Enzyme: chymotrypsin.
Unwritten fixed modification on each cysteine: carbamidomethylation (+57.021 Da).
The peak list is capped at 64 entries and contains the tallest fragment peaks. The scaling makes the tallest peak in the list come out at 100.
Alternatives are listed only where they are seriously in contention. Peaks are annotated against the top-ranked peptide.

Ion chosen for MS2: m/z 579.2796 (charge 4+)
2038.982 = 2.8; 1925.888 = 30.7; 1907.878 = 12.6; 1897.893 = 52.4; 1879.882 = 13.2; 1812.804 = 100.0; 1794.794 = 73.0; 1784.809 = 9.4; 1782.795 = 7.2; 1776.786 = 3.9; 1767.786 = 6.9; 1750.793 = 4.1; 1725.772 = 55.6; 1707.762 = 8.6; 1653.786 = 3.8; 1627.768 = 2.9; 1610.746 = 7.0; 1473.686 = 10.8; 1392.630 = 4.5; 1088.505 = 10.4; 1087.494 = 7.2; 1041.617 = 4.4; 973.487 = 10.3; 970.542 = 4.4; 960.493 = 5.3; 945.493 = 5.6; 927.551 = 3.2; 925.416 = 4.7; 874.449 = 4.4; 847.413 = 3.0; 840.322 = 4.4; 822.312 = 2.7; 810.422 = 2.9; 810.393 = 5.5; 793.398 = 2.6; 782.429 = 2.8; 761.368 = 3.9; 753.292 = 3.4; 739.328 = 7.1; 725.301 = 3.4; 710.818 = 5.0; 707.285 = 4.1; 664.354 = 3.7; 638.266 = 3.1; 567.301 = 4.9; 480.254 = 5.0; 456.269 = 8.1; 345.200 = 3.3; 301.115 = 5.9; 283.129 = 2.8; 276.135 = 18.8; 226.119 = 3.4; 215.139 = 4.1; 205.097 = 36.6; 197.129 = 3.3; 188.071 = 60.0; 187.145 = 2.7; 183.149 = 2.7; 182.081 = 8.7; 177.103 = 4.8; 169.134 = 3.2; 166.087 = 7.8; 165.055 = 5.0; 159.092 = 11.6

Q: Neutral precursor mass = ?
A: Applying (m/z − 1.00728) × 4 yields 2313.089 Da.

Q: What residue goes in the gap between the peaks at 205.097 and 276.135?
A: Observed difference: 71.038. Matching residue: alanine (A). Residue mass: 71.037.

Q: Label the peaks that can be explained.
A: 205.097 -> y1, 276.135 -> y2, 456.269 -> b4, 810.422 -> b7, 973.487 -> b8, 1088.505 -> b9, 1473.686 -> b13, 1610.746 -> b14, 1725.772 -> b15, 1812.804 -> b16, 1925.888 -> b17, 2038.982 -> b18, 664.354 -> b6-NH3, 793.398 -> b7-NH3, 1707.762 -> b15-H2O, 1794.794 -> b16-H2O, 1907.878 -> b17-H2O, 782.429 -> a7, 945.493 -> a8, 1784.809 -> a16, 1897.893 -> a17, 226.119 -> internal PQ, 159.092 -> immonium W

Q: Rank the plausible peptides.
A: RNGKPQEYN(+0.98)GGRDHDSIIAW, highly likely

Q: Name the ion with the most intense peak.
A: For m/z 1812.804, the assignment is b16: the first 16 residues (RNGKPQEYNGGRDHDS), charge 1+.

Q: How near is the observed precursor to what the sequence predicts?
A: We calculate m/z 579.2794, so the error is +0.3 ppm.

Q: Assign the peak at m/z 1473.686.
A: That's b13 at m/z 1473.686, in other words the first 13 residues (RNGKPQEYNGGRD), charge 1+.

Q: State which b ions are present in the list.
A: b4, b7, b8, b9, b13, b14, b15, b16, b17 and b18.